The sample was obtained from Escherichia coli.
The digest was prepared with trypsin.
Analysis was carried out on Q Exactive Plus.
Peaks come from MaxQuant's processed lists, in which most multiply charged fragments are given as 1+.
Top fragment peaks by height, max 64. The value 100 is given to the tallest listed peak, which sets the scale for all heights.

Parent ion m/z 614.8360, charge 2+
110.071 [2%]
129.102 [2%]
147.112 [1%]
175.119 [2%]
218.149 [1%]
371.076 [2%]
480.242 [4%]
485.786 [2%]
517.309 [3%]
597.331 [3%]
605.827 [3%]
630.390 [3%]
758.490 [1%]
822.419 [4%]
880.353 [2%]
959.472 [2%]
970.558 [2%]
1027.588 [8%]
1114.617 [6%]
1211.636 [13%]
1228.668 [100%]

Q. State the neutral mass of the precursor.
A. The m/z less the proton mass (1.00728), all multiplied by 2, is 1227.657 Da.

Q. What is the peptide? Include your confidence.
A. NSGPDKLTLQR
Estimated probability: 99%

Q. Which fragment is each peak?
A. 1228.668 = p, 1027.588 = y9, 1114.617 = y10, 605.827 = p-H2O²⁺, 630.390 = y5, 517.309 = y4, 485.786 = y8²⁺, 970.558 = y8, 175.119 = y1, 758.490 = y6

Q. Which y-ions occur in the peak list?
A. y1, y4, y5, y6, y8, y9 and y10.

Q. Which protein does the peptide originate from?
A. Translation initiation factor IF-2 (infB, P0A706), residues 53 to 63.